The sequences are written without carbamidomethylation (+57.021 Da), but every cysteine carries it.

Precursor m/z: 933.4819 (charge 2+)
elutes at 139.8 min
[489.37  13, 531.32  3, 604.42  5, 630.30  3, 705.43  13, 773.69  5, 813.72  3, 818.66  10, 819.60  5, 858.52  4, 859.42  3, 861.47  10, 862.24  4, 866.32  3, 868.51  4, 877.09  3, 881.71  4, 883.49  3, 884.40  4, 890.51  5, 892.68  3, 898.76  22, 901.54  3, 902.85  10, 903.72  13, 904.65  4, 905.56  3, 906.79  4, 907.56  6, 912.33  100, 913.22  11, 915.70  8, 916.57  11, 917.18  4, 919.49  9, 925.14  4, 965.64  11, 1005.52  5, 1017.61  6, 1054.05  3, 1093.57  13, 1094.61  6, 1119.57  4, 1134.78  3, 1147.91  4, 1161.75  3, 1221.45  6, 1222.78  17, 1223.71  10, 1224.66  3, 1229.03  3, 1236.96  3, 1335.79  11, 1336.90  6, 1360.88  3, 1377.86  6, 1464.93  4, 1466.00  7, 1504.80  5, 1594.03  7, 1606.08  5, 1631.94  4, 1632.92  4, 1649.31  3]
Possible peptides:
  (+43.01)-TKEEIEQFLTDSLAKA, likely
  TK(+43.01)EEIEQFLTDSLAKA, long shot
Positional isomers that this scan does not fully resolve.
From protein: Thioredoxin-like protein YtpP (ytpP, O34357)
Residues: 92-107
Organism: Bacillus subtilis
Neutral mass: 1864.949 Da
Fragment matches under the best match: y5 (489.37); b4 (531.32); y6 (604.42); y7 (705.43); y8 (818.66); y8 isotope (819.60); y15++ (861.47); b7-H2O (883.49); b7-NH3 (884.40); b7 (901.54); y9 (965.64); y10 (1093.57); y10 isotope (1094.61); b9 (1161.75); y11 (1222.78); y11 isotope (1223.71); y12 (1335.79); y12 isotope (1336.90); b11 (1377.86); y14 (1594.03); b14-NH3 (1631.94); b14-NH3 isotope (1632.92)

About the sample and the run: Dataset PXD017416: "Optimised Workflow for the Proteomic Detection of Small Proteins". The sample originates from Bacillus subtilis subsp. subtilis str. 168. Experimental condition: strain: 168 trp+; material: cells; extract: Lys-C digest; method: LTQ Orbitrap Elite, CID. The peptide ions were fragmented by CID. Fragment masses are of low resolution, good to about 0.5 m/z.